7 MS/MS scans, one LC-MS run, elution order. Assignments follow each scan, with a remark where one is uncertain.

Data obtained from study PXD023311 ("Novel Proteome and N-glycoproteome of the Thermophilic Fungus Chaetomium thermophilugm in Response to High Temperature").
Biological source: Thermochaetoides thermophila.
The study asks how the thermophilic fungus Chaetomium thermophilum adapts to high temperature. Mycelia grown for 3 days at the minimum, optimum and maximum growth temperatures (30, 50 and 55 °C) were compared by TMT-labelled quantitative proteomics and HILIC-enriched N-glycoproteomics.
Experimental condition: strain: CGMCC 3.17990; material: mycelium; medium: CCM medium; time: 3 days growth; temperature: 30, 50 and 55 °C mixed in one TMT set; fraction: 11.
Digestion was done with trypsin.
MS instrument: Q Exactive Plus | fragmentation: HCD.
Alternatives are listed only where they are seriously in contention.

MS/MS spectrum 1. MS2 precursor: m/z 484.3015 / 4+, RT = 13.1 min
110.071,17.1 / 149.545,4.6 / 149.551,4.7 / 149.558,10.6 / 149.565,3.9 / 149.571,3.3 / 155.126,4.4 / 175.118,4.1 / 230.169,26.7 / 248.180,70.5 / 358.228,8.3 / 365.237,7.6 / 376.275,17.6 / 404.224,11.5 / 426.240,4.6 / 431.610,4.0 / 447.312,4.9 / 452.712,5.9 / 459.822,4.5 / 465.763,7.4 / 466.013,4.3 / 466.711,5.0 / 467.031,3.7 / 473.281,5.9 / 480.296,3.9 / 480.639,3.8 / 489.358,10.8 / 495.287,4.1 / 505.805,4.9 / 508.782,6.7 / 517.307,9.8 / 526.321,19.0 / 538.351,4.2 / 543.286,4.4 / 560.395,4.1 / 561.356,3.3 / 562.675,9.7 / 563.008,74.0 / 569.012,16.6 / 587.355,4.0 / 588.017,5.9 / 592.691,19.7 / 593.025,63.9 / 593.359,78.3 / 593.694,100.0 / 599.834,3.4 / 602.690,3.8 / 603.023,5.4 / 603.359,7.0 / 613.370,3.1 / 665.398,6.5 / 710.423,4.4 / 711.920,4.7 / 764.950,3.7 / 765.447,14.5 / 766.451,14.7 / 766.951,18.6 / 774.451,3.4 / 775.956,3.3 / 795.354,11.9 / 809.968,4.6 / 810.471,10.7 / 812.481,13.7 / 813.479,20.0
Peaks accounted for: -
Putative IDs: no reliable match

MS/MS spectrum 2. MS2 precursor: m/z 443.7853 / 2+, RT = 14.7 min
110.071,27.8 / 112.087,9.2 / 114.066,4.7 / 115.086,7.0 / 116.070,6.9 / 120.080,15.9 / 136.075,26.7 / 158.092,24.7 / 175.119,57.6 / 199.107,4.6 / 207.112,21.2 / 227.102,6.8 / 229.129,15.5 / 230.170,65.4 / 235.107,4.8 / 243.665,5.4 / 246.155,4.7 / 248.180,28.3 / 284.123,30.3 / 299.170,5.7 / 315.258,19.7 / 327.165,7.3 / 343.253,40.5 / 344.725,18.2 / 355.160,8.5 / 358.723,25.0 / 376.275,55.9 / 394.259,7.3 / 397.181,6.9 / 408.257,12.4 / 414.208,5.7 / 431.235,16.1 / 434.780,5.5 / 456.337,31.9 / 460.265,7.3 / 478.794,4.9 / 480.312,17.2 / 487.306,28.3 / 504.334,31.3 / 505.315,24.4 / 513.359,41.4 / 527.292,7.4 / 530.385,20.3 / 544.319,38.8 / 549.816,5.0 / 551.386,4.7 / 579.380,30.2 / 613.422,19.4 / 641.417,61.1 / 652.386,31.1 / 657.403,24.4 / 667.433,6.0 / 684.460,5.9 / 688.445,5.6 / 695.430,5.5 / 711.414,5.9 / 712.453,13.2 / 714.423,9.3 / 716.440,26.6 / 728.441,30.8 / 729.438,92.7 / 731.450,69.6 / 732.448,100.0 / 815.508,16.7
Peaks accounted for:
  175.119 y1 +R
  246.155 y2 +A
  544.319 y6
  343.253 b1 +[TMT6plex]-L
  641.417 b5
  712.453 b6 +A
  158.092 y1-NH3
  229.129 y2-NH3
  527.292 y6-NH3
  315.258 a1
  613.422 a5
  684.460 a6
  434.780 prec-H2O^2
  299.170 internal GAAV
  112.087 imm(R-NH3)
  230.170 intact tag
Putative IDs:
1) [TMT6plex]-LGAAVAR	0.50
2) [TMT6plex]-IGAAVAR	0.05
I/L variants: identical fragment masses.

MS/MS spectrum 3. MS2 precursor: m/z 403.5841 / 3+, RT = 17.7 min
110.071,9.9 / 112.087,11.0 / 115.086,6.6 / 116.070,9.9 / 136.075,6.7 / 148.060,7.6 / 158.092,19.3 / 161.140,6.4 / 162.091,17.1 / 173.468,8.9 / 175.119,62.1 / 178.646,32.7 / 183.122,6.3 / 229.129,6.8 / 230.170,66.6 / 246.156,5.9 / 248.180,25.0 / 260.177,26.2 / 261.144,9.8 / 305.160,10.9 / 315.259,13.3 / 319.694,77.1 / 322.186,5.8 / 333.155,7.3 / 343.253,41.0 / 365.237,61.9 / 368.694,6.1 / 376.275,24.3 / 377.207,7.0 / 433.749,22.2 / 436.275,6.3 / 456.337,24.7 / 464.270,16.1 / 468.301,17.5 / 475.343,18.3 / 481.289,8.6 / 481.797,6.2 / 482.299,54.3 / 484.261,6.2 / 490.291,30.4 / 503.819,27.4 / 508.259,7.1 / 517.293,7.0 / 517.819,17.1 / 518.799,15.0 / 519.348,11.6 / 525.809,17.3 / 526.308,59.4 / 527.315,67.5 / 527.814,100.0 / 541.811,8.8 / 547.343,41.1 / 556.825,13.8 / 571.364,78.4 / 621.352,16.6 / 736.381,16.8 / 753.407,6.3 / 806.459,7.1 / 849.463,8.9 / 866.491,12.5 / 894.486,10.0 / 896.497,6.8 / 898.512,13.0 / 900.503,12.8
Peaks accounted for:
  175.119 y1 +R
  246.156 y2 +A
  753.407 y6
  377.207 y6^2
  866.491 y7 +L
  433.749 y7^2
  343.253 b1 +[TMT6plex]-L
  456.337 b2 +L
  482.299 b6^2
  517.819 b7^2 +A
  158.092 y1-NH3
  229.129 y2-NH3
  736.381 y6-NH3
  368.694 y6-NH3^2
  849.463 y7-NH3
  315.259 a1
  508.259 internal HDRV
  110.071 imm(H)
  112.087 imm(R-NH3)
  230.170 intact tag
Putative IDs:
1) [TMT6plex]-LLHDRVAR	0.45

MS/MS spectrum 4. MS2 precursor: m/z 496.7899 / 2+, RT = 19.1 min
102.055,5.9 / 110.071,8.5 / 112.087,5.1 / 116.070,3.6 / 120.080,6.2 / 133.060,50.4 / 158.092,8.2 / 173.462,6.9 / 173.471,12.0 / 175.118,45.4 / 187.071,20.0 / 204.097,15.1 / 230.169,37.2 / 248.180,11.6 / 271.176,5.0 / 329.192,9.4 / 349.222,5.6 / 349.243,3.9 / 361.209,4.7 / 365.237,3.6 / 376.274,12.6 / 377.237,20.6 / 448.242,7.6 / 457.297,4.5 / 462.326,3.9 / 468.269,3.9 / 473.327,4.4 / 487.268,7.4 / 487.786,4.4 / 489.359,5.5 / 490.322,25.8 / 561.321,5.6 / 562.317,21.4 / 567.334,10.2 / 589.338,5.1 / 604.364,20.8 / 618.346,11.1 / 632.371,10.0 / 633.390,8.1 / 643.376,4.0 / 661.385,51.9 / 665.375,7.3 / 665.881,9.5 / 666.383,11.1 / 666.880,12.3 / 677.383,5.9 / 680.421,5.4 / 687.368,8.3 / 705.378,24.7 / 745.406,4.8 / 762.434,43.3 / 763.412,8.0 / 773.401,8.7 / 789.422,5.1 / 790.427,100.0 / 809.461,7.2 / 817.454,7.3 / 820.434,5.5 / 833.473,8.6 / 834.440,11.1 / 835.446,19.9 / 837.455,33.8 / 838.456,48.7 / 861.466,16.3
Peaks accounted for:
  175.118 y1 +R
  632.371 y6
  361.209 b1 +[TMT6plex]-M
  448.242 b2 +S
  561.321 b3 +I
  618.346 b4 +G
  705.378 b5 +S
  158.092 y1-NH3
  271.176 y2-NH3
  687.368 b5-H2O
  677.383 a5
  487.786 prec-H2O^2
  112.087 imm(R-NH3)
  230.169 intact tag
Putative IDs:
1) [TMT6plex]-MSIGSLR	0.85
PTMs: a TMT 6/10/11-plex tag on the N-terminus | Precursor error: -3.5 ppm

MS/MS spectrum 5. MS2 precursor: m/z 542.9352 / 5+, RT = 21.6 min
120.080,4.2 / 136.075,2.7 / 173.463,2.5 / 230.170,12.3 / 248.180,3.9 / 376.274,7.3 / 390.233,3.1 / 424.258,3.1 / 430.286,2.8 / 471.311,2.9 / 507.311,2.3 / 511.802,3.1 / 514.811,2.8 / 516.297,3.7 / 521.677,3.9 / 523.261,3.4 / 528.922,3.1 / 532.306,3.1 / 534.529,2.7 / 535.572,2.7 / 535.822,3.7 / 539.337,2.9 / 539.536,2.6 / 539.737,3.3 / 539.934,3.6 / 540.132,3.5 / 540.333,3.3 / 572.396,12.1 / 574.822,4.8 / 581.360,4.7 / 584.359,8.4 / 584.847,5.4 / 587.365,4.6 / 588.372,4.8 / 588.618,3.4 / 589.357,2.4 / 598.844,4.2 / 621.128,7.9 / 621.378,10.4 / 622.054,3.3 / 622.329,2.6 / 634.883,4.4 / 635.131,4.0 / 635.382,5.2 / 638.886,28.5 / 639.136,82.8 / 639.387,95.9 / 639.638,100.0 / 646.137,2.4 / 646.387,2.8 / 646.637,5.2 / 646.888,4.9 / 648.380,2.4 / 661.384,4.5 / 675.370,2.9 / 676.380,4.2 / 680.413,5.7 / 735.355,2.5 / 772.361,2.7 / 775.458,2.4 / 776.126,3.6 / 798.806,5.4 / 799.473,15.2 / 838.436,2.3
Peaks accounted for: -
Putative IDs: no peptide assigned

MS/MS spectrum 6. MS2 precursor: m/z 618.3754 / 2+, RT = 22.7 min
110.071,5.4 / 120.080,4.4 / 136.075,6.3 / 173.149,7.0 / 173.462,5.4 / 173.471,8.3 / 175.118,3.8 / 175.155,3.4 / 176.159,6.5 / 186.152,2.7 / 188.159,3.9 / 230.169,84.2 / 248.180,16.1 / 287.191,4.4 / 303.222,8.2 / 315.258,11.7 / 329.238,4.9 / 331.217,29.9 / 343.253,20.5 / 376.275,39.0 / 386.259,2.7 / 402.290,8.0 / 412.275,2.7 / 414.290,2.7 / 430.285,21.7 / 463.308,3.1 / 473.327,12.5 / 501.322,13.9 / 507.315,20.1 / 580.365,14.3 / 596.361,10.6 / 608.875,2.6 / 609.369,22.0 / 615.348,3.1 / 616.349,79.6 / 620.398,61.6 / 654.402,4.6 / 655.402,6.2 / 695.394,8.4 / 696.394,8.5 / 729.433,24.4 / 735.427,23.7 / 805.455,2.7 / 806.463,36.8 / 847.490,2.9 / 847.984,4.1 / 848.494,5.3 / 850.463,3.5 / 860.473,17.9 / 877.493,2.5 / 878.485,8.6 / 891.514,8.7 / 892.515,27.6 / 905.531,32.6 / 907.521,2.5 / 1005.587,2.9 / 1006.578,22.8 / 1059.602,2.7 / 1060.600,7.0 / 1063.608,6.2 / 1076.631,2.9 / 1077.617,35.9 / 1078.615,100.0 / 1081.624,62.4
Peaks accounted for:
  376.275 y1 +K[TMT6plex]
  507.315 y2 +M
  620.398 y3 +L
  735.427 y4 +D
  806.463 y5 +A
  905.531 y6 +V
  331.217 b1 +[TMT6plex]-T
  430.285 b2 +V
  501.322 b3 +A
  616.349 b4 +D
  729.433 b5 +L
  860.473 b6 +M
  412.275 b2-H2O
  303.222 a1
  402.290 a2
  473.327 a3
  609.369 prec-H2O^2
  230.169 intact tag
Putative IDs:
1) [TMT6plex]-TVADLMK[TMT6plex]	0.99
PTMs: a TMT 6/10/11-plex tag on the N-terminus and a TMT 6/10/11-plex tag on K7 | Precursor error: +0.1 ppm

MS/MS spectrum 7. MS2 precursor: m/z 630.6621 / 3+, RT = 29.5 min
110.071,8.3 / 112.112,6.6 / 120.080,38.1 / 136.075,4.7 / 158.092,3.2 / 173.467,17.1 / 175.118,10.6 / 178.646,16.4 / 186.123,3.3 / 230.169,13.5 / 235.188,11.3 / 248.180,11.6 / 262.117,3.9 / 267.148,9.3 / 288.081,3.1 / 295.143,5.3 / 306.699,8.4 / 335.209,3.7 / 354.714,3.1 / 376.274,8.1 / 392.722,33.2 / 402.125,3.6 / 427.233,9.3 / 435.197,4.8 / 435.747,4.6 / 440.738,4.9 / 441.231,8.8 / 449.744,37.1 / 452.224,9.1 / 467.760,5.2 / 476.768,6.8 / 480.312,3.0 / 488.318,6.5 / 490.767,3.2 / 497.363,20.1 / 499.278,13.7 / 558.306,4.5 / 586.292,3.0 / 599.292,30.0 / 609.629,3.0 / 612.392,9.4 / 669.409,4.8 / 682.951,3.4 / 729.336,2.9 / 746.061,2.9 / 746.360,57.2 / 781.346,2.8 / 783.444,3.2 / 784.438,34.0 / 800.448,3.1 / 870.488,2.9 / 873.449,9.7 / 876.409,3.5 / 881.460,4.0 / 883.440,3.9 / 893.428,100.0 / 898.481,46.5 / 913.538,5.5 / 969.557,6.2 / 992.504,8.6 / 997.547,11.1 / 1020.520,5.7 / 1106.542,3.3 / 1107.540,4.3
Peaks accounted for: -
Putative IDs: unknown